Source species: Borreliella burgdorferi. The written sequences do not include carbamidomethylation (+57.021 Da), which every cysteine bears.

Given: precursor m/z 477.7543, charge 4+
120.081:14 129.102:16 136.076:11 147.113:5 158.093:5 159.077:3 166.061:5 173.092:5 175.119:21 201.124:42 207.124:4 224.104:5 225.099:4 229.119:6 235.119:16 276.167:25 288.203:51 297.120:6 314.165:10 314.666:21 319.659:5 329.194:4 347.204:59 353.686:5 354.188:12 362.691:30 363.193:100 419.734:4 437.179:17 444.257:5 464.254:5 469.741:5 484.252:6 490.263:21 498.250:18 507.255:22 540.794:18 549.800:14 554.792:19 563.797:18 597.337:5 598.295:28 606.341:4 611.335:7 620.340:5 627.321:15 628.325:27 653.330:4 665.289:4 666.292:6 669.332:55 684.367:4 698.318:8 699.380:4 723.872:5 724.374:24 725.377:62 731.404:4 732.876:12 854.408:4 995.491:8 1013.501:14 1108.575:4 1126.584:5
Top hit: (pyro)-EGQKVERGEIIADGPATR
How sure: 0.99
PTMs: cyclisation to pyroglutamate on the N-terminus
Elemental formula: C80H134N26O28
Calculated mass: 1906.9861 Da
Mass error: +1.1 ppm
Explained intensity: 32%
Identified fragments: 158.093 -> y1-NH3, 175.119 -> y1, 276.167 -> y2, 297.120 -> b3, 329.194 -> y3-H2O, 347.204 -> y3, 444.257 -> y4, 484.252 -> y5-NH3, 498.250 -> b9(2+), 507.255 -> b5-NH3, 554.792 -> b10(2+), 598.295 -> y6-H2O, 611.335 -> b11(2+), 653.330 -> b6, 669.332 -> y7-H2O, 723.872 -> b14-H2O(2+), 732.876 -> b14(2+), 995.491 -> b9, 1108.575 -> b10